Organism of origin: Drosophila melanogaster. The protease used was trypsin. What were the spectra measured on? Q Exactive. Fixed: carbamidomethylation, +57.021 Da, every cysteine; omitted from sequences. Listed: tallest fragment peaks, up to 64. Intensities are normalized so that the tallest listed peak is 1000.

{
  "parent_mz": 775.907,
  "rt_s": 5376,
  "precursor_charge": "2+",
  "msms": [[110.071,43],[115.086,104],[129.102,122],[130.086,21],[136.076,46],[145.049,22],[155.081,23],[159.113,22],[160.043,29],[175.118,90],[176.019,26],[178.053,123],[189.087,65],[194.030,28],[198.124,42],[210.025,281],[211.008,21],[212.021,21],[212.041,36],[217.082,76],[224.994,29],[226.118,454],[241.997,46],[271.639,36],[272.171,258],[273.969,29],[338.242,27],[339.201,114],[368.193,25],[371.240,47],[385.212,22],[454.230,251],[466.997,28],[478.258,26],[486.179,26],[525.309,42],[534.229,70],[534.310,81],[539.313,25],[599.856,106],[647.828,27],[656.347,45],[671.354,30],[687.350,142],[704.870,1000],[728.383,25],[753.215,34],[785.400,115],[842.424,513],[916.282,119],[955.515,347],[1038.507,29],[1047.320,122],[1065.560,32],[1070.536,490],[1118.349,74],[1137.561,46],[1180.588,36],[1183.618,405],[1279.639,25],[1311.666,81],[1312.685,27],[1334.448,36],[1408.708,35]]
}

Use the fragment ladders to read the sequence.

With m/z 775.907 and charge 2+, the precursor has a neutral mass of 1549.799 Da.

y series from the C-terminal end, starting value H2O + H+ (19.018):
y1 175.118: +156.100 = R
y2 272.171: +97.053 = P
y3 371.240: +99.069 = V
y4 534.310: +163.070 = Y
y5 671.354: +137.044 = H
y6 728.383: +57.029 = G
y7 785.400: +57.017 = G
y8 842.424: +57.024 = G
y9 955.515: +113.091 = L/I
y10 1070.536: +115.021 = D
y11 1183.618: +113.082 = L/I
y12 1311.666: +128.048 = Q
Gap between the last y ion and the whole peptide (MH+): 239.14 = a stretch that the mass alone does not identify

b fragments, read from the N-terminus, starting with one proton (1.007):
b ion 368.193: +367.186 = a stretch that the mass alone does not identify
b ion 1180.588: +812.395 = a stretch that the mass alone does not identify
b ion 1279.639: +99.051 = V
Remaining mass between the last b ion and MH+ - H2O: 253.16 = a gap (could be P + R, in either order)

Result: <239.14>QLDLGGGHYVPR, incomplete where a mass is shown. Any L could be I.

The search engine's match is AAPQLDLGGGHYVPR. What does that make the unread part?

239.14 Da is AAP, whose residues add up to 239.127.
The peptide's calculated mass is 1549.800 Da.

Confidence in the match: 99%
Peaks accounted for: 704.870 = y13 2+ | 842.424 = y8 | 1070.536 = y10 | 226.118 = internal PQ | 1183.618 = y11 | 955.515 = y9 | 272.171 = y2 | 454.230 = internal PQLD | 785.400 = y7 | 339.201 = internal PQL | 115.086 = a2 | 175.118 = y1 | 1311.666 = y12 | 534.310 = y4 | 371.240 = y3 | 136.076 = immonium Y | 656.347 = y12 2+ | 110.071 = immonium H | 198.124 = internal PQ-CO | 1180.588 = b12 | 671.354 = y5 | 647.828 = y12-NH3 2+ | 478.258 = y9 2+ | 1279.639 = b13 | 728.383 = y6 | 368.193 = b4